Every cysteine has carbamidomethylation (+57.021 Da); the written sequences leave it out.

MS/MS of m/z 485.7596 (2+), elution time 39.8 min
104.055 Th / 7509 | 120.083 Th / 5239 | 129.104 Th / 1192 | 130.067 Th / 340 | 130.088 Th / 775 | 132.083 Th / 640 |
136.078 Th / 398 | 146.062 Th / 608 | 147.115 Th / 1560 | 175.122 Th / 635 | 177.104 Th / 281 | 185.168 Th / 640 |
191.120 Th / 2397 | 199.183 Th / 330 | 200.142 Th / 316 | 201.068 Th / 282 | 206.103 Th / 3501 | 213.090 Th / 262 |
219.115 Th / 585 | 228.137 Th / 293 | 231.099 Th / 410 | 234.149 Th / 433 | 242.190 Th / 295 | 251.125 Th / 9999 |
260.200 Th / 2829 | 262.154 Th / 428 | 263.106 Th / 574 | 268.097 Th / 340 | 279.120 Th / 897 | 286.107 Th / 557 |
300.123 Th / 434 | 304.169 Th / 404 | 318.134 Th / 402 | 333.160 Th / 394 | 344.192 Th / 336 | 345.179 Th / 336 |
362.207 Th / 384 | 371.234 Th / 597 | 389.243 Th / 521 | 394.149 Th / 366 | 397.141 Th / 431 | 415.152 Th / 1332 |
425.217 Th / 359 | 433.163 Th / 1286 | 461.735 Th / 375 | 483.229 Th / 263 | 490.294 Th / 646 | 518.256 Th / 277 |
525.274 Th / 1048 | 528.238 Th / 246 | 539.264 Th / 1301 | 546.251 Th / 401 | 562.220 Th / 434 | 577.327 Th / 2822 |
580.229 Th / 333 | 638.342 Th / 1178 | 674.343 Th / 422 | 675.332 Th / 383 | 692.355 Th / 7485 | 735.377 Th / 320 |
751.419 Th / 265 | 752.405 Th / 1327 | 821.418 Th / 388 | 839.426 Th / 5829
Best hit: AFNLYQSK, probability 0.99
Modifications: none
Calculated mass: 969.4920 Da
Precursor mass error: +13.0 ppm
Intensity explained: 21%
Source protein: Resolvase/invertase-type recombinase catalytic domain-containing protein (BN424_pb0006, A0A1Z5AYZ9)
Residues: 159-166
Neutral mass: 969.505 Da
Ion assignments: immonium F 120.083, a2 191.120, y1 147.115, y6 752.405, y1-H2O 129.104, y4 525.274, y1-NH3 130.088, b2 219.115, y2 234.149, immonium Y 136.078, b3 333.160, y3 362.207, y3-NH3 345.179, y6-NH3 735.377
Probable second peptide in the scan: MFDSTELK, charge 2, m/z 485.74; its peaks: y2 260.200, b2 279.120, y3 389.243, b3 394.149, y4 490.294, y5 577.327, y6 692.355, y7 839.426

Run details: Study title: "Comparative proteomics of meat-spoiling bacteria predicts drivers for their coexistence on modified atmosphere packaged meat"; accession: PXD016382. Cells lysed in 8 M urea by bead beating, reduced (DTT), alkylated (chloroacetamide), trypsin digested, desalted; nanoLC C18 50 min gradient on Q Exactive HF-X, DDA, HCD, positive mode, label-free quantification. Digest: trypsin. The spectra come from Q Exactive HF-X, and fragmentation was by HCD.